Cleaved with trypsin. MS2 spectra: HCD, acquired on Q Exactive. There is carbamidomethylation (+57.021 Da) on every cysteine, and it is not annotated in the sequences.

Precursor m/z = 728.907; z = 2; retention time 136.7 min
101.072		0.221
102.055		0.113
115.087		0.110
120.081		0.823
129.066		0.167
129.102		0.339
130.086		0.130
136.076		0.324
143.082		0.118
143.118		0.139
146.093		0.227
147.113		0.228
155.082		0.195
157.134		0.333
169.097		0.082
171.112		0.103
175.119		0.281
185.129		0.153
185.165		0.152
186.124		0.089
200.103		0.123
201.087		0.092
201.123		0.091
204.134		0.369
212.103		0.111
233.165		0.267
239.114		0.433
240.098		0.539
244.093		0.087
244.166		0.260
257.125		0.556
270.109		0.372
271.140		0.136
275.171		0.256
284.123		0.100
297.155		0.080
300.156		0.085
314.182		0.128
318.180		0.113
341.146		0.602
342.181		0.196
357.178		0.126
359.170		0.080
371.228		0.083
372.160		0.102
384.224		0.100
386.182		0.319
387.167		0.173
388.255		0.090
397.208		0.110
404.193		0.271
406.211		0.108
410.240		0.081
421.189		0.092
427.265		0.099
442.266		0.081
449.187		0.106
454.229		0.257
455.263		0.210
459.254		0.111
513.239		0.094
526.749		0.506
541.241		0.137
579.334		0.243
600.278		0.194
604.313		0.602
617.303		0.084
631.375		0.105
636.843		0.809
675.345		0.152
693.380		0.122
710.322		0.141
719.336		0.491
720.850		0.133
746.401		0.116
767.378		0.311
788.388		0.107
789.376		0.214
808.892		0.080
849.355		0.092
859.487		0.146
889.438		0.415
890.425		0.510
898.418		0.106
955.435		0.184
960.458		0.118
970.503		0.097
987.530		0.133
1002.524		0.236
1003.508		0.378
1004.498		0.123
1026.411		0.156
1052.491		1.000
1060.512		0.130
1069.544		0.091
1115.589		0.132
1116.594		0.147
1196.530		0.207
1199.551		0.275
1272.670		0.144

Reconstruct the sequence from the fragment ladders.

The neutral mass is 1455.799 Da for the 2+ precursor at m/z 728.907.

The y series is read from the C-terminus and starts from water plus a proton (19.018):
y1 147.113: +128.095 = K
y2 204.134: +57.021 = G
y3 275.171: +71.037 = A
y4 388.255: +113.084 = L/I
y6 631.375: +243.120 = maybe D + K, or G + W, or R + S; order not shown
y7 746.401: +115.026 = D
y8 859.487: +113.086 = L/I
y9 987.530: +128.043 = Q
y? 1272.670: +285.140 = maybe E + R, or V + W; order not shown
Spacing between the final y ion and MH+: 184.14 = maybe A + L/I; order not shown

From a start of one proton (1.007), the b ions read from the N-terminal end:
b2 185.129: +184.122 = maybe A + L/I; order not shown
b3 300.156: +115.027 = a gap consistent with D
b4 357.178: +57.022 = G
b? 1069.544: +712.366 = a gap (residues unknown)

From b 357.178, y 987.530 and the neutral mass: 113.11 = L/I

Reading, N- to C-terminus: [184.122][115.027]GLQLD[243.120]LAGK (unresolved stretches are given as masses). Read L as L or I.

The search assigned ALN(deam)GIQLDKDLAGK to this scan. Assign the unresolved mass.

184.122 Da is AL, whose residues add up to 184.121.
115.027 Da is N(deam), whose residues add up to 115.027.
243.120 Da is KD, whose residues add up to 243.122.
Total: 1455.793 Da calculated, 1455.799 Da from the precursor.

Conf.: 99%
Fragment matches: y1 at 147.113 | y2 at 204.134 | y3 at 275.171 | y4 at 388.255 | y6 at 631.375 | y7 at 746.401 | y8 at 859.487 | y9 at 987.530 | y11++ at 579.334 | y12 at 1272.670 | y12++ at 636.843 | y13++ at 693.380 | b2 at 185.129 | b3 at 300.156 | b4 at 357.178 | b10 at 1069.544 | y1-H2O at 129.102 | y1-NH3 at 130.086 | y2-H2O at 186.124 | y4-NH3 at 371.228 | y9-NH3 at 970.503 | a2 at 157.134 | imm Q at 101.072